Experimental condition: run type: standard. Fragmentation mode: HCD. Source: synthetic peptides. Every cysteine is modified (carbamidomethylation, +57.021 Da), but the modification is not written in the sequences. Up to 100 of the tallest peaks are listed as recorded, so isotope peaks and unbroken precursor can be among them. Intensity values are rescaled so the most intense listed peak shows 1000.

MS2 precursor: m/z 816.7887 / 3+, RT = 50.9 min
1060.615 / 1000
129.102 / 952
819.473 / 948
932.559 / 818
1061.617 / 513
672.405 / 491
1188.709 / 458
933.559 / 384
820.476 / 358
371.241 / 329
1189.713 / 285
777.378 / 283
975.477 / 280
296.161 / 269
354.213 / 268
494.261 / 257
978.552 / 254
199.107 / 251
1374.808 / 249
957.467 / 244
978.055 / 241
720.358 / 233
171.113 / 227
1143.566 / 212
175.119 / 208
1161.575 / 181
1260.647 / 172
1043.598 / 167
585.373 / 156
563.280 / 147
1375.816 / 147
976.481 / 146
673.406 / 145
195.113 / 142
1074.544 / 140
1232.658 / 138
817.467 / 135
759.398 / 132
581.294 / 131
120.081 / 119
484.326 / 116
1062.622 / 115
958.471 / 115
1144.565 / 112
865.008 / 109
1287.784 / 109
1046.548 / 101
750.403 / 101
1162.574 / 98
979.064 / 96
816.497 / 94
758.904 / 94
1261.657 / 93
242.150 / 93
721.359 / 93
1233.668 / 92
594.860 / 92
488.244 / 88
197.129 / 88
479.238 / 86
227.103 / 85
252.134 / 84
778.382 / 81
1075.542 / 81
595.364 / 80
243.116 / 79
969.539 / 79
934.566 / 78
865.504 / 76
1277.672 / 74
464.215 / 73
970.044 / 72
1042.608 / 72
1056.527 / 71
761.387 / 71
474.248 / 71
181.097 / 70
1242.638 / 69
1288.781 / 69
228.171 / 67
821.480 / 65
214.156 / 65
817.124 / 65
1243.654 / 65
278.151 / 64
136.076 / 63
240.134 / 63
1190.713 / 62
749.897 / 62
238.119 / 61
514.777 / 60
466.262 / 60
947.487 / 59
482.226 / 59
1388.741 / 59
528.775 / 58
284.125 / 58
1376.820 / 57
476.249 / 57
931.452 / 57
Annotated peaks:
- y1 +R, 175.119
- y3 +PV, 371.241
- y4 +L, 484.326
- y5 +T, 585.373
- y6 +S, 672.405
- y7 +F, 819.473
- y8 +L, 932.559
- y9 +Q, 1060.615
- y10 +K, 1188.709
- y10²⁺, 594.860
- y11 +V, 1287.784
- y12 +S, 1374.808
- y16²⁺, 865.008
- y18²⁺ +PE, 978.055
- b2 +PP, 195.113
- b3 +T, 296.161
- b5 +PT, 494.261
- b7 +PE, 720.358
- b8 +G, 777.378
- b10 +PT, 975.477
- b11 +V, 1074.544
- b12 +S, 1161.575
- b13 +V, 1260.647
- b14 +K, 1388.741
- b15²⁺ +Q, 758.904
- y3-NH3, 354.213
- y9-H2O, 1042.608
- y9-NH3, 1043.598
- y18-NH3²⁺, 969.539
- b3-H2O, 278.151
- b5-H2O, 476.249
- b10-H2O, 957.467
- b11-H2O, 1056.527
- b12-H2O, 1143.566
- b13-H2O, 1242.638
- b15-H2O²⁺, 749.897
- a10, 947.487
- a11, 1046.548
- a13, 1232.658
- int. PT-CO, 171.113
- int. PT-H2O, 181.097
- int. PV, 197.129
- int. PT, 199.107
- int. QL-CO, 214.156
- int. PE, 227.103
- int. VK, 228.171
- int. QL, 242.150
- int. PEG, 284.125
- int. PTPEG, 482.226
- int. PEGPTV, 581.294
- Imm-F, 120.081
- y10²⁺ M+1, 595.364
- y6 M+1, 673.406
- b7 M+1, 721.359
- b15-H2O²⁺ M+1, 750.403
- b8 M+1, 778.382
- y7 M+1, 820.476
- y7 M+2, 821.480
- y16²⁺ M+1, 865.504
- y8 M+1, 933.559
- y8 M+2, 934.566
- b10-H2O M+1, 958.471
- y18-NH3²⁺ M+1, 970.044
- b10 M+1, 976.481
- y18²⁺ M+1, 978.552
- y9 M+1, 1061.617
- y9 M+2, 1062.622
- b11 M+1, 1075.542
- b12-H2O M+1, 1144.565
- b12 M+1, 1162.574
- y10 M+1, 1189.713
- y10 M+2, 1190.713
- a13 M+1, 1233.668
- b13 M+1, 1261.657
- y11 M+1, 1288.781
- y12 M+1, 1375.816
- y12 M+2, 1376.820
Matches:
1. PPTPTPEGPTVSVKQLFSTLPVR, 99%
Modified residues: none | Mass error: +0.8 ppm | Intensity explained: 84% | Cleavages seen: 17 of 22 | Precursor neutral mass: 2447.344 Da | Stretches of unproven order: P4-T5, P6-E7, P9-T10, P21-V22